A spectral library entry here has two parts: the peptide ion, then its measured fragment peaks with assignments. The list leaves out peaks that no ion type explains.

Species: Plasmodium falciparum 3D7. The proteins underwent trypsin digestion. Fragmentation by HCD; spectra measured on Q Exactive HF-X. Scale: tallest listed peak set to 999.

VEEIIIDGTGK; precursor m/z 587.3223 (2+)
BEGIN PEAKS
86.10	999 imm. L/I
201.12	793 a2
229.12	687 b2
129.10	618 y1-H2O
703.40	402 y7
590.32	370 y6
358.16	338 b3
84.08	313 imm. K-NH3
362.20	270 y4
945.52	261 y9
477.23	248 y5
147.11	238 y1
102.06	235 imm. E
84.05	178 imm. E-H2O
215.14	173 internal EI-CO
816.49	153 y8
243.13	102 internal EI
372.18	58 internal EEI
88.04	56 imm. D
471.25	51 b4
927.51	32 y9-H2O
1074.57	30 y10
END PEAKS
Assignment confidence: 0.99